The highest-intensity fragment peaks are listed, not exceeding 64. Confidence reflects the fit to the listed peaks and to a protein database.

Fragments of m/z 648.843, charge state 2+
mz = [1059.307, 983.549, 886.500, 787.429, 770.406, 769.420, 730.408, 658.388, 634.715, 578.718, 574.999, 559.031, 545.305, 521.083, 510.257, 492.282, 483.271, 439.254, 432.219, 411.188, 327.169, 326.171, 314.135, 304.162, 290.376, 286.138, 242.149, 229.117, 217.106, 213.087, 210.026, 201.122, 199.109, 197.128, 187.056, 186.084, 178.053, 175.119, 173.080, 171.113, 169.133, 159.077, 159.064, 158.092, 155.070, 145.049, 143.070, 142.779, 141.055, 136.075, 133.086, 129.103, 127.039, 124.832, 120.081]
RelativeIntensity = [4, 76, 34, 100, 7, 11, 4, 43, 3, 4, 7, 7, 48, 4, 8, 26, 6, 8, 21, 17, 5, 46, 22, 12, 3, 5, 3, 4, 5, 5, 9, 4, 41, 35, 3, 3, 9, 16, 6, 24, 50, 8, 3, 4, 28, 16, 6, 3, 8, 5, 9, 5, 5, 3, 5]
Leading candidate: [Formyl]-GLDPVEILQER
ID confidence: 85%
Other candidates: another sequence or form, probability 15%
Modifications: formylation on the N-terminus | Formula: C56H93N15O20 | Matched intensity: 79% | Order taken from the database: G1-L2
Assigned peaks:
  158.092 y1-NH3
  169.133 internal PV-CO
  171.113 a2
  175.119 y1
  197.128 internal PV
  199.109 b2
  201.122 internal LD-CO
  213.087 internal DP
  229.117 internal LD
  242.149 internal LQ
  286.138 a3
  304.162 y2
  314.135 b3
  326.171 internal LDP
  327.169 internal LDP 13C
  411.188 b4
  432.219 y3
  439.254 internal PVEI
  483.271 y8-H2O++
  492.282 y8++
  510.257 b5
  545.305 y4
  658.388 y5
  769.420 y6-H2O
  770.406 y6-NH3
  787.429 y6
  886.500 y7
  983.549 y8

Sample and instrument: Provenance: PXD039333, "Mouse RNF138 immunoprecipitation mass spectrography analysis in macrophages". Sample conditions: organism: Mus musculus; strain: RAW264.7; material: macrophage cells; extract: co-immunoprecipitate, in-gel tryptic digest. Protease used: trypsin. Fragment spectra were generated by HCD and measured on Q Exactive HF.